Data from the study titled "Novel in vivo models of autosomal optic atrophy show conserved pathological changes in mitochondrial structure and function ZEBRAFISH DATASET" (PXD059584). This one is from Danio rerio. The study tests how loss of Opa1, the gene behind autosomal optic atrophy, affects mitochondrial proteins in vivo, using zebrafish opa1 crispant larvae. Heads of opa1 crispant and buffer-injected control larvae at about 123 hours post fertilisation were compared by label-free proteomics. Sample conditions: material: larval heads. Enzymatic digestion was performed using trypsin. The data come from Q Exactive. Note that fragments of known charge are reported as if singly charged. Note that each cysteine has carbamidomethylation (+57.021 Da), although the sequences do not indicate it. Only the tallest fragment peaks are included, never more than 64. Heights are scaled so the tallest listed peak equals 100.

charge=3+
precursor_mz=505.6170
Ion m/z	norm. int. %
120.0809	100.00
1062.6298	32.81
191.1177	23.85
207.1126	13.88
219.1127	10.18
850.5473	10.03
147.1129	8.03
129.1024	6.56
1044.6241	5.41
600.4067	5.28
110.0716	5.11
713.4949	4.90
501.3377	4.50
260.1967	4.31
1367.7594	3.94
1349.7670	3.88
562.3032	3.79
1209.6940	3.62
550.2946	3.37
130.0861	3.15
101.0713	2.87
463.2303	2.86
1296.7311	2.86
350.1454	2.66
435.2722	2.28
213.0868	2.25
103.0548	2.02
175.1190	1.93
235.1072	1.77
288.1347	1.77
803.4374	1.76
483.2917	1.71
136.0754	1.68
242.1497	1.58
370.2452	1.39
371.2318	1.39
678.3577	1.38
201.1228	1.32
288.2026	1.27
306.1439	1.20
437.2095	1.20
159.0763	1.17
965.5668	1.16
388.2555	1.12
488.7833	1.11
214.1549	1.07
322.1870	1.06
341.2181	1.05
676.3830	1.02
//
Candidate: FASFPDHLVIQIK
Certainty: 99%
PTMs: none; Molecular formula: C73H111N17O18; Theoretical neutral mass: 1513.8293 Da; Precursor error: -0.1 ppm; Share of listed intensity explained: 92%; Bonds covered: 12 of 12; Source protein: Ubiquitin carboxyl-terminal hydrolase (usp5, Q1MT86); Organism: Danio rerio; Measured neutral mass: 1513.829 Da; Order taken from the database: none
Peak annotations: imm. F at 120.0809; y9 at 1062.6298; a2 at 191.1177; int. SF-28 at 207.1126; b2 at 219.1127; y7 at 850.5473; y1 at 147.1129; y1-18 at 129.1024; y9-18 at 1044.6241; y5 at 600.4067; imm. H at 110.0716; y6 at 713.4949; y4 at 501.3377; y2 at 260.1967; y12 at 1367.7594; y12-18 at 1349.7670; y10 at 1209.6940; y1-17 at 130.0861; imm. Q at 101.0713; int. PDHL at 463.2303; y11 at 1296.7311; int. PDH at 350.1454; int. PD at 213.0868; int. SF at 235.1072; b3-18 at 288.1347; y8(2+) at 483.2917; int. IQ at 242.1497; y3-18 at 370.2452; y3-17 at 371.2318; b3 at 306.1439; int. AS at 159.0763; y8 at 965.5668; y3 at 388.2555; int. IQ-28 at 214.1549; int. VIQ at 341.2181